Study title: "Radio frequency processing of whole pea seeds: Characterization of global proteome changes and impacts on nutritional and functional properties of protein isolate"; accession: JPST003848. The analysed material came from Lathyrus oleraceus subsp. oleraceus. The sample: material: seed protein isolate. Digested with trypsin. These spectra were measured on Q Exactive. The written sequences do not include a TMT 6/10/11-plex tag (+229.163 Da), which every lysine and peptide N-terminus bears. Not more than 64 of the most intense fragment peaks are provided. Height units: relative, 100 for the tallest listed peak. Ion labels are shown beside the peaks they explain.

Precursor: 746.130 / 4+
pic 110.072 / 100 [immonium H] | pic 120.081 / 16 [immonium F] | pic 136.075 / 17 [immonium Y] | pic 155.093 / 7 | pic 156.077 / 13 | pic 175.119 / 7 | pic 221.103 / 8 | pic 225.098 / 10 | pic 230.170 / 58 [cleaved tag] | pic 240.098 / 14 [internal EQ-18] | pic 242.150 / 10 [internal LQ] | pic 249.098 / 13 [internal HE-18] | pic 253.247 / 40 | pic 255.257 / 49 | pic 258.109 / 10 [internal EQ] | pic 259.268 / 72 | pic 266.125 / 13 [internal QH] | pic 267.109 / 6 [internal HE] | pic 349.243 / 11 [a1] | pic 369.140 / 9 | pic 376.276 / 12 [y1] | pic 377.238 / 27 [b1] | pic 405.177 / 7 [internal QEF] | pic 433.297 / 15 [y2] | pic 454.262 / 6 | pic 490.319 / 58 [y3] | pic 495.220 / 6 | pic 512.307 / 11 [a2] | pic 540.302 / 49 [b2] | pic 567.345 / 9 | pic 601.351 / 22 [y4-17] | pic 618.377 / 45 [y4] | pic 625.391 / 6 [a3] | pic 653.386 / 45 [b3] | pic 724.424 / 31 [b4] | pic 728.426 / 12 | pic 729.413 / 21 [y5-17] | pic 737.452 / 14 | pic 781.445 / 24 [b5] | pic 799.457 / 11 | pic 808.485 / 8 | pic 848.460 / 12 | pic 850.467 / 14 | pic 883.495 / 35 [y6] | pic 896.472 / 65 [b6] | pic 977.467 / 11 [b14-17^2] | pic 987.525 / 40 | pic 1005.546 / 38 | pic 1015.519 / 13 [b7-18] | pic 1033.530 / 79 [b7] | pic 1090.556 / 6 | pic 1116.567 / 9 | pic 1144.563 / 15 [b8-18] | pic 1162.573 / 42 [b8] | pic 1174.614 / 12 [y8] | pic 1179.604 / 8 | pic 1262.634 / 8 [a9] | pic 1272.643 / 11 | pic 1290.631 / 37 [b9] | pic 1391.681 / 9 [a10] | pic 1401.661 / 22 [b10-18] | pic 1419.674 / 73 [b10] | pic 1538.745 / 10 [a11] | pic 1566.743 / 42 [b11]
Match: FYLAGN[Deamidated]HEQEFLQYQHQQGGK - 0.99
PTMs: deamidation on N6
Matched intensity: 73%
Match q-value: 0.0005
Order taken from the database: L12-Q13, Y14-Q15, H16-Q17